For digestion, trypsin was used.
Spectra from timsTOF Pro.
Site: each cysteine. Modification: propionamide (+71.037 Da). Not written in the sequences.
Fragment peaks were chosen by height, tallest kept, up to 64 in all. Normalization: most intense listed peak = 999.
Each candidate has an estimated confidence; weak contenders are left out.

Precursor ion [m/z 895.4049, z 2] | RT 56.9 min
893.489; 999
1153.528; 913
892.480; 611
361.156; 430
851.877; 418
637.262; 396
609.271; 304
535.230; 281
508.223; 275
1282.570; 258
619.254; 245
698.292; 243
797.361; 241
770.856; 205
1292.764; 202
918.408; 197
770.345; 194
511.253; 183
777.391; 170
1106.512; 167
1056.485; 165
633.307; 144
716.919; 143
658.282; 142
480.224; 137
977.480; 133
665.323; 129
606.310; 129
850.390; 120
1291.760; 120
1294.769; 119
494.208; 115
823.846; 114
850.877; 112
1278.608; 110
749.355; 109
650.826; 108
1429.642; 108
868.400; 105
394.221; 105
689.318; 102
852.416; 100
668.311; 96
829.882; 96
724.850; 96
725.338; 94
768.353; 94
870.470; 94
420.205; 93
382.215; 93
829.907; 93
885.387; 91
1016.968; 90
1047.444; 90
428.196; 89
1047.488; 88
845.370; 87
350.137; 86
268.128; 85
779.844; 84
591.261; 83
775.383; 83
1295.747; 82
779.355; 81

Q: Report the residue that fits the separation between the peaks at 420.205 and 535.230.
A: The interval measures 115.025 and matches aspartate (D), residue mass 115.027.

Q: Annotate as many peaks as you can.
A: 420.205 [y3], 535.230 [y4], 698.292 [y5], 797.361 [y6], 868.400 [y7], 1056.485 [y9], 1153.528 [y10], 1282.570 [y11], 1429.642 [y12], 779.355 [y13^2], 361.156 [b3], 508.223 [b4], 637.262 [b5], 850.390 [y7-H2O], 770.345 [y13-H2O^2], 619.254 [b5-H2O], 480.224 [a4], 609.271 [a5], 350.137 [int(YDA)]

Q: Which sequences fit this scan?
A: TMQFEPSTAVYDACR - confident

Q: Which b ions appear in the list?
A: b3, b4 and b5.

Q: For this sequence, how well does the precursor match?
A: The theoretical value, m/z 895.3978, yields a relative error of +7.9 ppm.

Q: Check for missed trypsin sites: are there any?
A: No, none.